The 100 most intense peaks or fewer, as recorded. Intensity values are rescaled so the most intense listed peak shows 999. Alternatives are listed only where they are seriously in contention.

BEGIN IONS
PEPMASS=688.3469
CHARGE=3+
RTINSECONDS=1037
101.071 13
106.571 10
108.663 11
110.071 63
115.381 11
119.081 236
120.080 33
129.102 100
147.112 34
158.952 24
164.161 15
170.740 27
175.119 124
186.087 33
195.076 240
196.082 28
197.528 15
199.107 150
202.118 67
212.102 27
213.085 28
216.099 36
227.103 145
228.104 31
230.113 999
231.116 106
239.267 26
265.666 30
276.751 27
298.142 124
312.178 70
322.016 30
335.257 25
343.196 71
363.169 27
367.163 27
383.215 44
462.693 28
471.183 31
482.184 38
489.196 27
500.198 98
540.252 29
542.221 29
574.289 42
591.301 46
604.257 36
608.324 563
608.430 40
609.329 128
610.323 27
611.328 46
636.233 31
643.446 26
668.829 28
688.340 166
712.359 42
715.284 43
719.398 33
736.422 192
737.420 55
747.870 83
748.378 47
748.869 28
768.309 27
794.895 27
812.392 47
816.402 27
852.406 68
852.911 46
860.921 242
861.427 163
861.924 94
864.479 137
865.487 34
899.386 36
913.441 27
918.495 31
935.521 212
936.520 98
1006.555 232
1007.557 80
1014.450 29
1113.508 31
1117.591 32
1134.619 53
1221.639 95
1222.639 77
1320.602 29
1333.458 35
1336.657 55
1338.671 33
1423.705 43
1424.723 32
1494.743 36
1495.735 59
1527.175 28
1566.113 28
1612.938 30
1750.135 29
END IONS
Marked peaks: 230.11 = b2, 608.32 = y5, 860.92 = y16++, 1006.56 = y9, 935.52 = y8, 736.42 = y6, 861.43 = y16++ iso1, 199.11 = int. PE-CO, 227.10 = int. PE, 864.48 = y7, 609.33 = y5 iso1, 175.12 = y1, 298.14 = int. PEA, 231.12 = b2 iso1, 500.20 = int. PEASD, 936.52 = y8 iso1, 1221.64 = y11, 861.92 = y16++ iso2, 747.87 = y14++, 1007.56 = y9 iso1, 1222.64 = y11 iso1, 343.20 = b3, 312.18 = y2, 852.41 = y16-NH3++, 202.12 = a2, 110.07 = imm H, 1495.74 = y14 iso1, 737.42 = y6 iso1, 1336.66 = y12, 1134.62 = y10, 748.38 = y14++ iso1, 812.39 = y15++, 591.30 = y5-NH3, 852.91 = y16-NH3++ iso1, 611.33 = y11++, 383.22 = y3, 1423.71 = y13, 712.36 = y13++, 216.10 = int. SQ, 1494.74 = y14, 865.49 = y7 iso1, 719.40 = y6-NH3, 1117.59 = y10-NH3, 228.10 = int. PE iso1, 918.50 = y8-NH3, 668.83 = y12++, 213.09 = b2-NH3, 212.10 = b2-H2O, 101.07 = imm Q
Candidates:
  TQIPEASDSQAAQKPQAHR (confident)
Modified residues: none; Molecular formula: C85H139N29O31; Mass error: -0.1 ppm; Backbone bonds with an ion: 16 of 18; Observed mass: 2062.019 Da; Order taken from the database: T1-Q2, P15-Q16

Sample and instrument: Conditions of this sample: run type: standard. Precursors were fragmented using HCD. The peptides are synthetic standards.